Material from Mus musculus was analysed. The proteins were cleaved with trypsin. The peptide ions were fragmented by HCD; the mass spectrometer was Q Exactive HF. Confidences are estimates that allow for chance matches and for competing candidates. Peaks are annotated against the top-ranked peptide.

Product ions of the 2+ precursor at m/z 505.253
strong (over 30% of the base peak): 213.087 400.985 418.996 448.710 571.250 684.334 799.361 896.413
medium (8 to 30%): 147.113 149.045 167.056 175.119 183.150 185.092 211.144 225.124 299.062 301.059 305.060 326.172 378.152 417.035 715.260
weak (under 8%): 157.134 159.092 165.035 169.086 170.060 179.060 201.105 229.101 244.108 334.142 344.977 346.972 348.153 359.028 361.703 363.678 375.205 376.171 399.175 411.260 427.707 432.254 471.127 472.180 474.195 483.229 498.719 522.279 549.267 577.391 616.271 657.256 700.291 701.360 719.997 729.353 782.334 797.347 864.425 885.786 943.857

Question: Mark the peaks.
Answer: 448.710 (y8(2+)), 896.413 (y8), 799.361 (y7), 684.334 (y6), 213.087 (int(PD)), 326.172 (b3), 183.150 (a2), 147.113 (y1), 185.092 (int(PD-28)), 211.144 (b2), 782.334 (y7-17)

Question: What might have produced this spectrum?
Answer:
1. LPDGDHDLK, 0.90

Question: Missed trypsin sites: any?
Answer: No site was missed.

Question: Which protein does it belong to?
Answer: Fructose-bisphosphate aldolase C (Aldoc, P05063), residues 192 to 200 (shared; other genes: 2).